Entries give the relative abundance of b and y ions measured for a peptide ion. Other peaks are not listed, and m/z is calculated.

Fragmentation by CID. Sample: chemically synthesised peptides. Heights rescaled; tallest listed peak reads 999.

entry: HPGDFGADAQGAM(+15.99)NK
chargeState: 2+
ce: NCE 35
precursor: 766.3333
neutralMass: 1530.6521
m_z: [235.12, 261.16, 399.16, 407.17, 408.19, 425.69, 479.23, 489.72, 527.22, 536.25, 554.24, 563.25, 611.26, 620.77, 636.26, 664.31, 682.29, 693.28, 697.80, 735.35, 797.32, 850.37, 868.36, 921.41, 978.43, 996.42, 1053.44, 1124.48, 1125.50, 1240.53, 1271.51, 1297.55, 1394.60]
y: [212, 12, 3, 41, 35, 4, 6, 4, 5, 85, 21, 5, 2, 9, 13, 36, 42, 6, 999, 395, 148, 48, 38, 16, 104, 55, 9, 41, 159, 77, 30, 937, 61]
ann: ["b2", "y2", "b8++", "b4", "y3", "y8++", "y4", "y10++", "b11++", "y5", "b5", "y11++", "b6", "y12++", "b13++", "y6", "b7", "b14++", "y14++", "y7", "b8", "y8", "b9", "y9", "y10", "b10", "b11", "b12", "y11", "y12", "b13", "y13", "y14"]

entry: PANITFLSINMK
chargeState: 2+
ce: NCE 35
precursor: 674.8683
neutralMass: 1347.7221
m_z: [278.15, 283.14, 353.20, 392.20, 396.22, 497.27, 505.28, 592.31, 626.34, 644.34, 705.40, 757.42, 844.46, 852.46, 953.51, 957.54, 1066.60, 1071.58, 1180.64, 1202.62, 1251.68]
y: [26, 227, 33, 118, 217, 91, 108, 375, 129, 141, 281, 169, 62, 423, 999, 28, 153, 29, 233, 35, 45]
ann: ["y2", "b3", "y6++", "y3", "b4", "b5", "y4", "y5", "y11++", "b6", "y6", "b7", "b8", "y7", "y8", "b9", "y9", "b10", "y10", "b11", "y11"]

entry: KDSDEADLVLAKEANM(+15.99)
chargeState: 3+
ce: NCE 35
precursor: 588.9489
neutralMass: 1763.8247
m_z: [166.05, 166.08, 244.13, 280.10, 304.64, 323.64, 331.16, 340.16, 351.13, 381.15, 396.70, 437.69, 446.19, 446.23, 480.18, 487.23, 502.78, 543.77, 560.29, 575.23, 579.29, 595.81, 608.27, 643.34, 646.27, 679.31, 707.86, 743.38, 761.29, 761.36, 792.39, 800.40, 874.38, 891.46, 973.45, 1004.54, 1086.53, 1157.57]
y: [4, 4, 2, 153, 1, 1, 4, 6, 11, 3, 118, 79, 30, 30, 23, 187, 5, 298, 13, 9, 130, 1, 172, 38, 7, 300, 57, 999, 46, 46, 244, 336, 172, 13, 194, 1, 18, 13]
ann: ["y1", "b3++", "b2", "y2", "y5++", "b6++", "b3", "y6++", "y3", "b7++", "y7++", "b8++", "b4", "y8++", "y4", "b9++", "y9++", "b10++", "y10++", "b5", "b11++", "y11++", "y5", "b12++", "b6", "y6", "b13++", "b14++", "b7", "y14++", "y7", "b15++", "b8", "y8", "b9", "y9", "b10", "b11"]

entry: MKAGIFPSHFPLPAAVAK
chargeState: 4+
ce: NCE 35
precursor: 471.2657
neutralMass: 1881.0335
m_z: [147.11, 159.11, 166.09, 218.15, 230.15, 251.15, 260.14, 278.68, 317.22, 324.68, 331.18, 372.86, 373.21, 379.89, 383.74, 388.20, 388.26, 405.21, 412.24, 416.72, 442.91, 457.28, 459.29, 461.26, 475.26, 485.25, 498.94, 498.95, 501.29, 522.61, 525.81, 541.64, 555.64, 556.35, 558.79, 569.32, 579.32, 584.34, 607.31, 617.85, 648.35, 663.85, 669.43, 691.39, 712.38, 745.41, 747.90, 747.93, 766.48, 776.44, 783.42, 811.96, 832.44, 913.55, 969.50, 1116.57]
y: [8, 13, 4, 23, 12, 21, 28, 689, 37, 341, 8, 145, 145, 9, 55, 136, 136, 206, 353, 16, 527, 89, 262, 194, 15, 65, 42, 42, 70, 17, 30, 43, 28, 722, 285, 60, 20, 250, 235, 763, 100, 999, 21, 92, 9, 7, 59, 59, 49, 3, 14, 10, 3, 6, 1, 2]
ann: ["y1", "y3++", "b3++", "y2", "y5++", "b5++", "b2", "y6++", "y3", "b6++", "b3", "b10+++", "b7++", "y11+++", "y8++", "b4", "y4", "b11+++", "y12+++", "b8++", "b12+++", "y9++", "y5", "y13+++", "b13+++", "b9++", "b14+++", "y14+++", "b5", "b15+++", "y10++", "y16+++", "b16+++", "y6", "b10++", "y11++", "b17+++", "y17+++", "b11++", "y12++", "b6", "b12++", "y7", "y13++", "b13++", "b7", "b14++", "y14++", "y8", "y15++", "b15++", "y16++", "b8", "y9", "b9", "b10"]

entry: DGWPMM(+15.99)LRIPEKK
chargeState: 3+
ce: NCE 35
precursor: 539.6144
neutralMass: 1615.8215
m_z: [147.11, 173.06, 251.16, 275.21, 359.14, 385.75, 404.25, 442.29, 456.19, 501.30, 502.23, 558.77, 581.33, 587.23, 607.30, 614.39, 629.85, 671.82, 722.89, 734.26, 735.87, 751.40, 770.49, 847.35, 883.57, 1003.45, 1030.61, 1116.53]
y: [1, 8, 2, 21, 100, 5, 2, 5, 6, 37, 21, 2, 12, 4, 1, 2, 999, 30, 23, 3, 8, 4, 1, 1, 1, 2, 1, 3]
ann: ["y1", "b2", "y4++", "y2", "b3", "y6++", "y3", "y7++", "b4", "y4", "b8++", "b9++", "y9++", "b5", "b10++", "y5", "y10++", "b11++", "y11++", "b6", "b12++", "y12++", "y6", "b7", "y7", "b8", "y8", "b9"]

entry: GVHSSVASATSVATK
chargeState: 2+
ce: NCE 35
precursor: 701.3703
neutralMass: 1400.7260
m_z: [248.16, 294.16, 319.20, 339.20, 363.18, 381.19, 418.23, 418.27, 468.22, 505.30, 511.28, 542.28, 554.80, 567.29, 577.79, 606.35, 623.33, 628.32, 638.33, 672.86, 677.38, 725.36, 764.41, 796.39, 835.45, 897.44, 934.52, 984.47, 1021.55, 1083.54, 1108.58, 1154.58, 1245.64, 1255.63]
y: [53, 168, 72, 2, 37, 125, 38, 38, 97, 95, 12, 2, 11, 320, 14, 145, 999, 13, 231, 26, 175, 79, 446, 52, 802, 55, 316, 19, 345, 70, 492, 77, 14, 32]
ann: ["y2", "b3", "y3", "y7++", "b8++", "b4", "y9++", "y4", "b5", "y5", "y11++", "b12++", "y12++", "b6", "b13++", "y6", "y13++", "b14++", "b7", "y14++", "y7", "b8", "y8", "b9", "y9", "b10", "y10", "b11", "y11", "b12", "y12", "b13", "y13", "b14"]

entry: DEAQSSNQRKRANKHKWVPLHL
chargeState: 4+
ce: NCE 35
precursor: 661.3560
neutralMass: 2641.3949
m_z: [240.15, 245.08, 269.16, 298.18, 316.11, 343.87, 382.18, 382.24, 382.73, 386.57, 434.22, 444.17, 446.77, 448.26, 479.30, 500.30, 508.72, 515.30, 531.20, 538.61, 542.99, 572.77, 578.37, 579.35, 584.29, 595.03, 637.71, 650.82, 675.73, 686.34, 704.74, 743.36, 749.94, 754.39, 764.45, 776.44, 800.12, 807.41, 813.99, 837.77, 875.94, 892.54, 939.99, 1016.44, 1029.60, 1033.03, 1082.56, 1199.67, 1342.77]
y: [9, 144, 165, 36, 51, 12, 19, 19, 17, 15, 21, 15, 162, 25, 403, 26, 24, 271, 37, 64, 25, 79, 687, 114, 175, 32, 66, 147, 32, 88, 79, 94, 103, 235, 410, 165, 318, 999, 48, 352, 734, 98, 33, 20, 8, 3, 23, 15, 2]
ann: ["y4++", "b2", "y2", "y7+++", "b3", "y8+++", "b10+++", "y3", "y6++", "y9+++", "b11+++", "b4", "y7++", "y11+++", "y4", "y12+++", "b9++", "y8++", "b5", "b14+++", "y13+++", "b10++", "y5", "y9++", "b15+++", "y14+++", "y15+++", "b11++", "y16+++", "b12++", "y17+++", "b13++", "y12++", "b19+++", "y6", "y19+++", "y20+++", "b14++", "y13++", "b21+++", "b15++", "y7", "b16++", "b9", "y8", "b17++", "b18++", "y20++", "y11"]

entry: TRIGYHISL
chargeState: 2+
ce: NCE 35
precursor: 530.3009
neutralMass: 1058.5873
m_z: [219.13, 258.16, 296.17, 332.22, 345.18, 364.70, 371.24, 401.73, 421.24, 428.26, 464.75, 469.28, 479.78, 591.32, 632.34, 689.36, 728.38, 802.45, 841.47, 928.50]
y: [77, 22, 3, 41, 1, 954, 18, 1, 999, 14, 944, 53, 4, 119, 9, 14, 497, 30, 135, 7]
ann: ["y2", "b2", "b5++", "y3", "y6++", "b6++", "b3", "y7++", "b7++", "b4", "b8++", "y4", "y8++", "b5", "y5", "y6", "b6", "y7", "b7", "b8"]